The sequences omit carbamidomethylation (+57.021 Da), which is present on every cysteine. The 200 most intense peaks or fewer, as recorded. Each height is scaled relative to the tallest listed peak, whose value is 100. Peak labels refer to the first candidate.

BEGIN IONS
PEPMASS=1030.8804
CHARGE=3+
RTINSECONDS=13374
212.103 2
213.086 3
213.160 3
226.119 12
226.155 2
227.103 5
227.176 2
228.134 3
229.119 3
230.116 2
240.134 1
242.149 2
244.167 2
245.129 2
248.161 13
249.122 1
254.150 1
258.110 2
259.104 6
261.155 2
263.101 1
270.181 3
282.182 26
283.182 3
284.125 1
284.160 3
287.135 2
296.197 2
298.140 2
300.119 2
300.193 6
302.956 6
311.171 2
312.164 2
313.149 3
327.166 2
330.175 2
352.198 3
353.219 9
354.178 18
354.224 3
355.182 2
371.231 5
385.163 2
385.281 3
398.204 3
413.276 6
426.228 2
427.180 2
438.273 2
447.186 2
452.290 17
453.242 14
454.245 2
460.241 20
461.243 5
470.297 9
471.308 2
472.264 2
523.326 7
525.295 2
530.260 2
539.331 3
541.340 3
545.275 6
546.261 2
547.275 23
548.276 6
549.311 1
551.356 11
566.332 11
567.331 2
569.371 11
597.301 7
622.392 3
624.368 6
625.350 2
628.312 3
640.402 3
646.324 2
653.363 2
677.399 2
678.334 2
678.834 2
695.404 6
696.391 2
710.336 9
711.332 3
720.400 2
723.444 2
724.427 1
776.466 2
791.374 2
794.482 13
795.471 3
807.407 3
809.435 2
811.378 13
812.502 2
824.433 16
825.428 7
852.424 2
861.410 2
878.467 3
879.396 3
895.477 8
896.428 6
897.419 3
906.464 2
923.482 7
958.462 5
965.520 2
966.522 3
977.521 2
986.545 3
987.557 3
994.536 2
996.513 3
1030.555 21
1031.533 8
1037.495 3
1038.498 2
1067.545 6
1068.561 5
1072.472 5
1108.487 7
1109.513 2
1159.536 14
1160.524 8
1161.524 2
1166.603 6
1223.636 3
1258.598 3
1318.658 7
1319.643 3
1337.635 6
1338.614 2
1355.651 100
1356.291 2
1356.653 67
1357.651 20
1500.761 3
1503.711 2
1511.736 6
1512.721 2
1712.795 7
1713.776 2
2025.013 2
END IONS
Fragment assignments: y2 +TK = 248.161, y4 +PD = 460.241, y5 +S = 547.275, y6 +Y = 710.336, y7 +T = 811.378, y8 +F = 958.462, y10 +SN = 1159.536, y11 +V = 1258.598, y12 +P = 1355.651, y12^2 = 678.334, y14 +GV = 1511.736, y16 +SN = 1712.795, b3 +VTV = 300.193, b4 +L = 413.276, b5 +G = 470.297, b6 +V = 569.371, b7 +A = 640.402, b9 +TA = 812.502, y12-H2O = 1337.635, y12-NH3 = 1338.614, b3-H2O = 282.182, b5-H2O = 452.290, b6-H2O = 551.356, b7-H2O = 622.392, b8-H2O = 723.444, b9-H2O = 794.482, a4 = 385.281, int PD = 213.086, int VL = 213.160, int PQ = 226.119, int QV = 228.134, int FT = 249.122, int GVP = 254.150, int SNG = 259.104, int VLG = 270.181, int PVS = 284.160, int VPV = 296.197, int SPD = 300.119, int GVPV = 353.219, int PQQ = 354.178, int TVLG = 371.231, int TAPQ = 398.204, int PVSNF = 545.275, int PQQVL = 566.332, int PVSNFT = 646.324, int PQQVLS = 653.363, int GVPV M+1 = 354.224, int PQQ M+1 = 355.182, y4 M+1 = 461.243, y5 M+1 = 548.276, int PQQVL M+1 = 567.331, y12^2 M+1 = 678.834, y12 M+1 = 1356.653, y12 M+2 = 1357.651
Proposed peptide: VTVLGVATAPQQVLSNGVPVSNFTYSPDTK via the M+1 peak [very likely, 90%]
Calculated monoisotopic mass: 3088.6081 Da
Intensity explained: 62%
Backbone bonds with an ion: 17 of 29
Protein: Lysosomal alpha-glucosidase (GAA, P10253)
Taxon: Homo sapiens
Observed mass: 3089.619 Da (M+1 peak)

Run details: Sample from Homo sapiens. Conditions of this sample: material: cell line; strain: CAOV3. Cleaved with trypsin. Peptides were fragmented with HCD.